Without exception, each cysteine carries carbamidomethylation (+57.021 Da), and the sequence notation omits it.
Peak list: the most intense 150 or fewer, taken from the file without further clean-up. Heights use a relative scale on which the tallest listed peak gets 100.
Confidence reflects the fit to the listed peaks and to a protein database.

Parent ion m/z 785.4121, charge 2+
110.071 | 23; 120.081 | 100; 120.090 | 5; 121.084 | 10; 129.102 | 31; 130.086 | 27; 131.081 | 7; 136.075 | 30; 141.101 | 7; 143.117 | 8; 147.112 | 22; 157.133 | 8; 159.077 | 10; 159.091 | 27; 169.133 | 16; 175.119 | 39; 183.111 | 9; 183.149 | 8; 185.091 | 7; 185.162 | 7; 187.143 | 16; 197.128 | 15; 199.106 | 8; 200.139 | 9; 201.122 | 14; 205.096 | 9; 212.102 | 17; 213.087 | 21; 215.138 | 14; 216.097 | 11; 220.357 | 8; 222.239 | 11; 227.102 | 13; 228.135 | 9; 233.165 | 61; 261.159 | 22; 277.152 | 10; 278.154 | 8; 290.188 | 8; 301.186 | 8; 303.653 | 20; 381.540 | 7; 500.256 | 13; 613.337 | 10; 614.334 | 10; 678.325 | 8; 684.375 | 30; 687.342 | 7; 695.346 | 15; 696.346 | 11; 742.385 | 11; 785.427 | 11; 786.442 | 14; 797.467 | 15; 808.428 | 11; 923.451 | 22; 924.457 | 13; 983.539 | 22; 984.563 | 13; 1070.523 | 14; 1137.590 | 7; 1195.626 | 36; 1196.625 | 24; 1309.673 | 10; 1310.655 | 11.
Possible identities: {"FINPDWIALHTSR": "almost certain"}
Modifications: none; Chemical formula: C73H108N20O19; Cleavages seen: 8 of 12; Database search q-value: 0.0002; Protein match: Dolichyl pyrophosphate Man9GlcNAc2 alpha-1,3-glucosyltransferase (ALG6, Q9Y672); Protein positions: 89-101; Taxon: Homo sapiens; Precursor neutral mass: 1568.810 Da
Fragment ions: 175.119 y1, 500.256 y4, 613.337 y5, 684.375 y6, 797.467 y7, 983.539 y8, 1195.626 y10, 1309.673 y11, 261.159 b2, 233.165 a2, 185.091 int(PD-CO), 200.139 int(IN-CO), 212.102 int(NP), 213.087 int(PD), 228.135 int(IN), 110.071 Imm-H, 120.081 Imm-F, 159.091 Imm-W, 121.084 Imm-F 13C, 1196.625 y10 13C

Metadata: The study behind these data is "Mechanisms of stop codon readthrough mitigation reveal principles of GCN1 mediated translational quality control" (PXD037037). The study's record names Caenorhabditis elegans and Homo sapiens. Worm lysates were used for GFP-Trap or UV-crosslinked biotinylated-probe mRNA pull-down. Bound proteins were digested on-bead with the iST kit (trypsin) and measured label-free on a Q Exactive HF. Protease for the digest: trypsin. Data were collected with HCD fragmentation on Q Exactive HF.